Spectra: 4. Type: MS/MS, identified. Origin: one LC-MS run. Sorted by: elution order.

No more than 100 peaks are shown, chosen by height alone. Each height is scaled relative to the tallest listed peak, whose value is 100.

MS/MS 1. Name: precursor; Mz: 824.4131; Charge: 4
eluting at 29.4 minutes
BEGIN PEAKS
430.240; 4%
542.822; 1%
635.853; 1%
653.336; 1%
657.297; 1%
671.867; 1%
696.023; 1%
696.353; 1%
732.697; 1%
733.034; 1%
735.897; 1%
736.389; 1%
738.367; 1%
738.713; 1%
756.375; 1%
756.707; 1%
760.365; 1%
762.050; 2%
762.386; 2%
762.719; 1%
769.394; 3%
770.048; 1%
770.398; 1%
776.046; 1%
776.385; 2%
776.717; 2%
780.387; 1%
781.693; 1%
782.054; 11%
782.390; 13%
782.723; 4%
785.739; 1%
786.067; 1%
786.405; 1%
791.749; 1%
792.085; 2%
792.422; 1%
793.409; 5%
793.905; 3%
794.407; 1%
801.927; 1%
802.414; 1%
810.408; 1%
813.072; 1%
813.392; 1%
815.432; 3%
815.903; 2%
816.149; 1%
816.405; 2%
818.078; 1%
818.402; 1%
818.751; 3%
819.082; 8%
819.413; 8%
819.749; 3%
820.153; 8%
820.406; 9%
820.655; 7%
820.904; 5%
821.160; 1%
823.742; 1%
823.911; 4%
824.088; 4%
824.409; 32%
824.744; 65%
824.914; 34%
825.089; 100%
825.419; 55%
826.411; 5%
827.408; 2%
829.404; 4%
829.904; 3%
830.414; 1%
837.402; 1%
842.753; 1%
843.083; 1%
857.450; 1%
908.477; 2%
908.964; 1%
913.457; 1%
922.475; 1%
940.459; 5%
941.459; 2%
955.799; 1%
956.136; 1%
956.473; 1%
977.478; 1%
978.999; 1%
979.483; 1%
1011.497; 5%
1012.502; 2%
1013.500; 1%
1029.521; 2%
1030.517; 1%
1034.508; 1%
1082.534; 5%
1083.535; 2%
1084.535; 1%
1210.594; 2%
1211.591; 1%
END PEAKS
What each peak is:
| m/z | ion |
|---|---|
| 430.240 | y4 |
| 542.822 | b11 2+ |
| 635.853 | b13 2+ |
| 735.897 | b15 2+ |
| 738.367 | b21 3+ |
| 762.050 | b22 3+ |
| 762.386 | b22 3+ isotope |
| 762.719 | b22 3+ 2nd isotope |
| 769.394 | y7 |
| 770.398 | y7 isotope |
| 785.739 | b23 3+ |
| 786.067 | b23 3+ isotope |
| 786.405 | b23 3+ 2nd isotope |
| 793.409 | b16 2+ |
| 793.905 | b16 2+ isotope |
| 794.407 | b16 2+ 2nd isotope |
| 820.153 | precursor-NH3 4+ |
| 820.406 | precursor-NH3 4+ isotope |
| 820.655 | precursor-NH3 4+ 2nd isotope |
| 820.904 | precursor-NH3 4+ 3rd isotope |
| 824.409 | precursor 4+ |
| 826.411 | y8 |
| 827.408 | y8 isotope |
| 842.753 | b25 3+ |
| 843.083 | b25 3+ isotope |
| 857.450 | b17 2+ |
| 913.457 | b18-NH3 2+ |
| 940.459 | y9 |
| 941.459 | y9 isotope |
| 955.799 | b28 3+ |
| 956.136 | b28 3+ isotope |
| 956.473 | b28 3+ 2nd isotope |
| 978.999 | b19 2+ |
| 1011.497 | y10 |
| 1012.502 | y10 isotope |
| 1013.500 | y10 2nd isotope |
| 1034.508 | b20-NH3 2+ |
| 1082.534 | y11 |
| 1083.535 | y11 isotope |
| 1084.535 | y11 2nd isotope |
| 1210.594 | y12 |
| 1211.591 | y12 isotope |
Proposed sequence: GPARPRPAPAIGEAEDKENQQAANGPNQPSAR 0.99
Precursor error: -0.5 ppm
Explained intensity: 26%
Cleavages seen: 13 of 31
Residues the ladder does not order: G1-I11, G12-E13, A14-E15, E18-N19, P26-Q28, P29-R32

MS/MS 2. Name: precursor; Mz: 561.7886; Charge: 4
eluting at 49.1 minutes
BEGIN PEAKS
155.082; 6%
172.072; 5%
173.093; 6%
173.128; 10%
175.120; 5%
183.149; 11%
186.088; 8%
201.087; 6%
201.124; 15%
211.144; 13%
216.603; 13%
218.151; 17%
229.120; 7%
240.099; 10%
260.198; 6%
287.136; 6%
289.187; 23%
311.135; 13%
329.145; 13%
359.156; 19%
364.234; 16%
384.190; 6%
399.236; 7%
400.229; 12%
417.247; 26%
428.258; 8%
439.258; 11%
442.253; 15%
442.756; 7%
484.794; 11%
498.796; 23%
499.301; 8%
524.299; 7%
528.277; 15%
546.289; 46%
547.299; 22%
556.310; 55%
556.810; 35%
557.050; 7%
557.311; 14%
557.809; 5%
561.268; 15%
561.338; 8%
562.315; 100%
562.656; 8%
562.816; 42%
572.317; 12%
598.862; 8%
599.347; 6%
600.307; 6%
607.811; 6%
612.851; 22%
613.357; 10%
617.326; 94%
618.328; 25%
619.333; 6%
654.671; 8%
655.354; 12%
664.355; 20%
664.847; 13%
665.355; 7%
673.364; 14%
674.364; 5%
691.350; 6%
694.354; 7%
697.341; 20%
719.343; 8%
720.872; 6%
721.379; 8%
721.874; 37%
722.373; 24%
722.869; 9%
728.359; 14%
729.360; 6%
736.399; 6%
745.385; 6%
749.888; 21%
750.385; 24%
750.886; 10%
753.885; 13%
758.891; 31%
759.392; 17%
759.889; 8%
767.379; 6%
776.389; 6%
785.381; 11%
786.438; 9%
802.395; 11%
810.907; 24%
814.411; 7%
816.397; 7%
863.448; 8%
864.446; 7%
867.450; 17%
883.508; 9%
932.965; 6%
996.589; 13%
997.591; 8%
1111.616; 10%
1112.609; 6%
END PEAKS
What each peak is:
| m/z | ion |
|---|---|
| 173.093 | internal AE-CO |
| 183.149 | internal PL-CO |
| 186.088 | internal GQ |
| 201.087 | internal AE |
| 201.124 | y2-NH3 |
| 211.144 | internal PL |
| 218.151 | y2 |
| 229.120 | internal ID |
| 289.187 | y3 |
| 311.135 | internal QAE-H2O |
| 329.145 | internal QAE |
| 399.236 | y4-H2O |
| 417.247 | y4 |
| 439.258 | internal PLID |
| 442.253 | b8 2+ |
| 442.756 | b8 2+ isotope |
| 498.796 | b9 2+ |
| 499.301 | b9 2+ isotope |
| 528.277 | y5-H2O |
| 546.289 | y5 |
| 547.299 | b10-H2O 2+ |
| 556.310 | b10 2+ |
| 556.810 | b10 2+ isotope |
| 557.311 | b10 2+ 2nd isotope |
| 557.809 | b10 2+ 3rd isotope |
| 572.317 | b5 |
| 600.307 | y6-NH3 |
| 612.851 | b11 2+ |
| 613.357 | b11 2+ isotope |
| 617.326 | y6 |
| 618.328 | y6 isotope |
| 619.333 | y6 2nd isotope |
| 655.354 | b6-H2O |
| 664.355 | b12 2+ |
| 673.364 | b6 |
| 674.364 | b6 isotope |
| 721.874 | b13 2+ |
| 722.373 | b13 2+ isotope |
| 722.869 | b13 2+ 2nd isotope |
| 728.359 | y7-NH3 |
| 729.360 | y7-NH3 isotope |
| 745.385 | y7 |
| 750.385 | b14 2+ |
| 750.886 | b14 2+ isotope |
| 785.381 | y8-NH3 |
| 802.395 | y8 |
| 814.411 | b15 2+ |
| 883.508 | b8 |
| 996.589 | b9 |
| 997.591 | b9 isotope |
| 1111.616 | b10 |
Proposed sequence: ASREKTPLIDLCDGQAEQAAK 0.99
Precursor error: +1.6 ppm
Explained intensity: 58%
Cleavages seen: 14 of 20
Source protein: Constitutive coactivator of PPAR-gamma-like protein 1 (FAM120A, Q6A0A9)
Residues the ladder does not order: A1-K5, P7-L8, A20-K21

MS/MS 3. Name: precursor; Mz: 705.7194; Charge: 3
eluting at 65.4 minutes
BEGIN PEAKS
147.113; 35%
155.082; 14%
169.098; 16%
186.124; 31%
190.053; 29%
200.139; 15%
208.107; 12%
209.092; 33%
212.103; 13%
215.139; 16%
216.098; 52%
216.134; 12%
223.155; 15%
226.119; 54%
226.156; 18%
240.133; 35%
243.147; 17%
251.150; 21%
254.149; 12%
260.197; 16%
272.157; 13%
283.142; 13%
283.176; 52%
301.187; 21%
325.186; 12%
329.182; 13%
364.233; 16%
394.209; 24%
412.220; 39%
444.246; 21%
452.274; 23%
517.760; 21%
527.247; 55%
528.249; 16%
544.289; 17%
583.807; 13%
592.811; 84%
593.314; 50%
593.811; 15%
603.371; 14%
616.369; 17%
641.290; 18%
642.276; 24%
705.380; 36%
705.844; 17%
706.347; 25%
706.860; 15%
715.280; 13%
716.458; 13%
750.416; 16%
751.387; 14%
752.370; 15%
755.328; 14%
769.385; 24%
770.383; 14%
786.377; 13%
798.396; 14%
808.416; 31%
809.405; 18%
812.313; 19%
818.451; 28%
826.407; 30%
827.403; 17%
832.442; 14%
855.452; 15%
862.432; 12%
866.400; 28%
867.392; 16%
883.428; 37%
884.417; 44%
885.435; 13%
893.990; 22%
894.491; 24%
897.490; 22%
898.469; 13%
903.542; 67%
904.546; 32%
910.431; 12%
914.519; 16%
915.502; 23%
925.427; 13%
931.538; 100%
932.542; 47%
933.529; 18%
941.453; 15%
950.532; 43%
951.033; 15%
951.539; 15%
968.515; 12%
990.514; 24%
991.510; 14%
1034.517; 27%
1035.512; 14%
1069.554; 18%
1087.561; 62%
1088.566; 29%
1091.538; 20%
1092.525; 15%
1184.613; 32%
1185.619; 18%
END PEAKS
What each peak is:
| m/z | ion |
|---|---|
| 147.113 | y1 |
| 216.098 | b2 |
| 260.197 | y2 |
| 301.187 | a3 |
| 329.182 | b3 |
| 544.289 | y10 2+ |
| 583.807 | y11-H2O 2+ |
| 592.811 | y11 2+ |
| 593.314 | y11 2+ isotope |
| 593.811 | y11 2+ 2nd isotope |
| 616.369 | y5 |
| 818.451 | b7 |
| 832.442 | y7 |
| 893.990 | y16 2+ |
| 894.491 | y16 2+ isotope |
| 903.542 | a8 |
| 904.546 | a8 isotope |
| 931.538 | b8 |
| 932.542 | b8 isotope |
| 950.532 | y17 2+ |
| 951.033 | y17 2+ isotope |
| 951.539 | y17 2+ 2nd isotope |
| 990.514 | y9 |
| 991.510 | y9 isotope |
| 1069.554 | y10-H2O |
| 1087.561 | y10 |
| 1088.566 | y10 isotope |
| 1184.613 | y11 |
| 1185.619 | y11 isotope |
Proposed sequence: TNLYIRGLPPGTTDQDLIK 0.99
Precursor error: -0.4 ppm
Explained intensity: 39%
Cleavages seen: 10 of 18
Source protein: RNA-binding motif, single-stranded-interacting protein 3 (Rbms3, Q8BWL5)
Residues the ladder does not order: T1-N2, Y4-G7, G11-T12, T13-D14, Q15-L17

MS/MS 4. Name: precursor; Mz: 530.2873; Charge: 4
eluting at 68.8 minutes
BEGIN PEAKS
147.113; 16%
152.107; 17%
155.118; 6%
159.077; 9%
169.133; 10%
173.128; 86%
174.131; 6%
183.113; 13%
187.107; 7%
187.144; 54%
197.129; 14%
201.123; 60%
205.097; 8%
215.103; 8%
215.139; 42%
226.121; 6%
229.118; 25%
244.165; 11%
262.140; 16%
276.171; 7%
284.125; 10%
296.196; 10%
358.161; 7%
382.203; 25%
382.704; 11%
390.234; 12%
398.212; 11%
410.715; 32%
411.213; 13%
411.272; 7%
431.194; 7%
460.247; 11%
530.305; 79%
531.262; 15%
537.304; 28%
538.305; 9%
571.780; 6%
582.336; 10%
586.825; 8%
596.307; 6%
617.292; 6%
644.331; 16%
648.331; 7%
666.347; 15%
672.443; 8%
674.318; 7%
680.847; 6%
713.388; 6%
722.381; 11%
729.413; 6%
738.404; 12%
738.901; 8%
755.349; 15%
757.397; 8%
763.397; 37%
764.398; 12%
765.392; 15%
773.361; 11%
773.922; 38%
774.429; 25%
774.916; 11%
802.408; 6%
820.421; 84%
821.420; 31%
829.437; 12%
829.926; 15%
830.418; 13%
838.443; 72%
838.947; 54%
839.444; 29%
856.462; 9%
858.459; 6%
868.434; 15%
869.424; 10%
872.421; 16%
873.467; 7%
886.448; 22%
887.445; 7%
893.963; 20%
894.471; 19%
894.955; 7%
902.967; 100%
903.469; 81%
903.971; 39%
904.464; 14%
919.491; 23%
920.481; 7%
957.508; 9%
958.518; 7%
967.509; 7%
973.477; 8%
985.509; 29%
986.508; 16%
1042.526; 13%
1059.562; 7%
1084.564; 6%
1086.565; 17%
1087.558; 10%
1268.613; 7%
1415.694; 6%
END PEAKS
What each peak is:
| m/z | ion |
|---|---|
| 147.113 | y1 |
| 173.128 | internal TV-CO |
| 174.131 | internal TV-CO isotope |
| 183.113 | internal TV-H2O |
| 187.107 | y3-NH3 2+ |
| 187.144 | a2 |
| 197.129 | b2-H2O |
| 201.123 | internal TV |
| 215.139 | b2 |
| 229.118 | internal VE |
| 262.140 | y2 |
| 276.171 | internal FK |
| 284.125 | internal GPE |
| 296.196 | b3-H2O |
| 358.161 | internal VEE |
| 382.203 | y6 2+ |
| 382.704 | y6 2+ isotope |
| 390.234 | y3 |
| 410.715 | y7 2+ |
| 411.213 | y7 2+ isotope |
| 431.194 | internal GPEF |
| 460.247 | y8 2+ |
| 537.304 | y4 |
| 538.305 | y4 isotope |
| 617.292 | internal PEFKD |
| 648.331 | y5-H2O |
| 666.347 | y5 |
| 738.404 | y13 2+ |
| 738.901 | y13 2+ isotope |
| 763.397 | y6 |
| 764.398 | y6 isotope |
| 773.922 | y14 2+ |
| 774.429 | y14 2+ isotope |
| 802.408 | y7-H2O |
| 820.421 | y7 |
| 821.420 | y7 isotope |
| 829.437 | y15-H2O 2+ |
| 829.926 | y15-NH3 2+ |
| 838.443 | y15 2+ |
| 838.947 | y15 2+ isotope |
| 839.444 | y15 2+ 2nd isotope |
| 893.963 | y16-H2O 2+ |
| 894.471 | y16-H2O 2+ isotope |
| 902.967 | y16 2+ |
| 903.469 | y16 2+ isotope |
| 903.971 | y16 2+ 2nd isotope |
| 919.491 | y8 |
| 920.481 | b17-NH3 2+ |
| 1059.562 | precursor 2+ |
| 1086.565 | b10 |
Proposed sequence: LTVEEAVRMGIVGPEFKDK 0.99
Precursor error: +0.5 ppm
Explained intensity: 69%
Cleavages seen: 14 of 18
Source protein: Plectin (Plec, Q9QXS1)
Residues the ladder does not order: L1-T2, V7-G10

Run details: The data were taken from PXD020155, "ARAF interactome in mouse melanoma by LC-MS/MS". The sample was obtained from Mus musculus. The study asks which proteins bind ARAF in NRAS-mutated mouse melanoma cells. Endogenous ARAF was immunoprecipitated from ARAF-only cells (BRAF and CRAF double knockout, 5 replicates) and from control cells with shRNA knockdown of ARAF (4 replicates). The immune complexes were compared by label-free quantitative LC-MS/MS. Enzyme used for proteolysis: trypsin. Which instrument and fragmentation? Q Exactive HF-X and HCD.